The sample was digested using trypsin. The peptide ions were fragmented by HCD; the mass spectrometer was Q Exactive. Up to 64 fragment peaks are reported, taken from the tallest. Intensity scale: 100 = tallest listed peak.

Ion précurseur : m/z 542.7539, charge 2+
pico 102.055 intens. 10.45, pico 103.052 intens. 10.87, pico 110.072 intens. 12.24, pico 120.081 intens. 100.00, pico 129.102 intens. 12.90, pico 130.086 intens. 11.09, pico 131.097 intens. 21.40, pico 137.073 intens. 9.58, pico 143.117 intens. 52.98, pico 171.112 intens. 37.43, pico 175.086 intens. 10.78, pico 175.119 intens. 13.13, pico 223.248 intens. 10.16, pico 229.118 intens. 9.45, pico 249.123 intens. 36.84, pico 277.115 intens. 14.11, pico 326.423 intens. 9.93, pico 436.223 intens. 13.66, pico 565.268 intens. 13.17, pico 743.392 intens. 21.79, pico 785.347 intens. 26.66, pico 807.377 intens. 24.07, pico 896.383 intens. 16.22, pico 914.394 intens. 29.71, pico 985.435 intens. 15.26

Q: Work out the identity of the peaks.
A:
m/z 102.055: imm. E
m/z 129.102: y1-H2O
m/z 130.086: y1-NH3
m/z 143.117: a2
m/z 171.112: b2
m/z 436.223: y4
m/z 565.268: y5
m/z 785.347: y7
m/z 896.383: y8-H2O
m/z 914.394: y8
m/z 985.435: y9

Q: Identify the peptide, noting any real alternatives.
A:
- VAEGYEMASK (very strong, 99%)

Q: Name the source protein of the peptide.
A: T-complex protein 1 subunit epsilon (LOC112273252, A9TJ27), residues 129 to 138.